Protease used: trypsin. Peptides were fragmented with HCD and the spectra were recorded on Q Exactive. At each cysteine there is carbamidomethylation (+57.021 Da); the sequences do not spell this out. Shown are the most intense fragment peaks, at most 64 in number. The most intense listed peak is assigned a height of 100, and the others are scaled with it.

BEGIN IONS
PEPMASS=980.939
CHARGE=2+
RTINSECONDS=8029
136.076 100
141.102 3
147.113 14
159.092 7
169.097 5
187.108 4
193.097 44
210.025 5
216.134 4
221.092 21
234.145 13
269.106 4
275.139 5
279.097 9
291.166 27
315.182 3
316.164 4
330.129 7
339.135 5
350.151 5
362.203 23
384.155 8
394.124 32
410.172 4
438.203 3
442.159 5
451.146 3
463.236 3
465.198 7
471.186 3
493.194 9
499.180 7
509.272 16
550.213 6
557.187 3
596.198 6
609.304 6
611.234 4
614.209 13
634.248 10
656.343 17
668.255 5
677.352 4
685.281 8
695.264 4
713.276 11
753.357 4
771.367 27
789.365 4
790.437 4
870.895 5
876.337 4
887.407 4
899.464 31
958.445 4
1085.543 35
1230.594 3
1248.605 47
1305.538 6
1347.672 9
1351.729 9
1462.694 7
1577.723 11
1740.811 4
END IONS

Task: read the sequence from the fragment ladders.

For precursor m/z 980.939 and charge 2+: neutral mass 1959.863 Da.

The y ions, taken from the C-terminus, build up from water plus a proton (19.018):
y1 147.113: +128.095 = K
y2 234.145: +87.032 = S
y3 291.166: +57.021 = G
y4 362.203: +71.037 = A
y5 509.272: +147.069 = F
y6 656.343: +147.071 = F
y7 771.367: +115.024 = D
y8 899.464: +128.097 = K
y9 1085.543: +186.079 = W
y10 1248.605: +163.062 = Y
y11 1347.672: +99.067 = V
y12 1462.694: +115.022 = D
y13 1577.723: +115.029 = D
Intact peptide (MH+) less the final y ion: 383.15 = a gap, left open

b ladder (N-terminus first), start = proton (1.007):
b2 221.092: +220.085 = a gap that could be G + Y
b3 384.155: +163.063 = Y
b4 499.180: +115.025 = D
b5 614.209: +115.029 = D
b6 713.276: +99.067 = V
b7 876.337: +163.061 = Y
b ion 1305.538: +429.201 = a gap, left open

These singly charged ions give only part of the sequence: [220.085 Da]YDDVYWKDFFAGSK.

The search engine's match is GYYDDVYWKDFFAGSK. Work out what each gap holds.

- GY: calculated 220.085, observed 220.085
The whole peptide comes to 1959.868 Da, against 1959.863 measured.

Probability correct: 99%
Peak identities: 136.08 = immonium Y, 1248.61 = y10+, 193.10 = a2+, 1085.54 = y9+, 394.12 = int YDD, 899.46 = y8+, 291.17 = y3+, 771.37 = y7+, 362.20 = y4+, 221.09 = b2+, 656.34 = y6+, 509.27 = y5+, 147.11 = y1+, 234.15 = y2+, 614.21 = b5+, 713.28 = b6+, 1577.72 = y13+, 279.10 = int YD, 1347.67 = y11+, 493.19 = int YDDV, 384.16 = b3+, 685.28 = a6+, 1462.69 = y12+, 330.13 = int DDV, 499.18 = b4+, 159.09 = immonium W, 596.20 = b5-H2O+, 1305.54 = b10+, 350.15 = int YW, 870.90 = y14++, 442.16 = int YYD, 216.13 = y2-H2O+, 695.26 = b6-H2O+, 753.36 = y7-H2O+, 876.34 = b7+, 789.37 = y13++, 410.17 = int DFF, 315.18 = int WK, 1230.59 = y10-H2O+, 557.19 = int YYDD, 471.19 = a4+